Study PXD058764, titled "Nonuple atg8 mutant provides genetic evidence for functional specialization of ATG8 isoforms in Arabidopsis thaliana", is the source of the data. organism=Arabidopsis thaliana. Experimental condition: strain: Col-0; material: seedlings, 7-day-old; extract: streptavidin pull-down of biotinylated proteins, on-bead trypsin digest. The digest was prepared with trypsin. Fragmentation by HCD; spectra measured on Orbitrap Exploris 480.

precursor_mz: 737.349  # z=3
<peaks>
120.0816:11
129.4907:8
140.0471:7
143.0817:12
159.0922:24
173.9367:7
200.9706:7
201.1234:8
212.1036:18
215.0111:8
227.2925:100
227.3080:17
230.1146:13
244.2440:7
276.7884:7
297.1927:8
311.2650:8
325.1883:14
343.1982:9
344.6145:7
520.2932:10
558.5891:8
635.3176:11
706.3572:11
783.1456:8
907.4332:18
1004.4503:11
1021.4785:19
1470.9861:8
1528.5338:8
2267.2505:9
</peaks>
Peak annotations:
* 520.2932 = y4+
* 635.3176 = y5+ +D
* 706.3572 = y6+ +A
* 907.4332 = y8+ +SN
* 1021.4785 = y9+ +N
* 143.0817 = b2+ +AA
* 230.1146 = b3+ +S
* 343.1982 = b4+ +L
* 1004.4503 = y9-NH3+
* 212.1036 = b3-H2O+
* 325.1883 = b4-H2O+
* 201.1234 = int SL
* 120.0816 = immonium F
* 159.0922 = immonium W
Ranked matches:
* AASLIGDFNNWNSNADIMTR	90%
Elemental formula: C94H144N28O32S | Intensity explained: 45% | Bond coverage: 8 of 19 | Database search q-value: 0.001 | Neutral mass: 2209.025 Da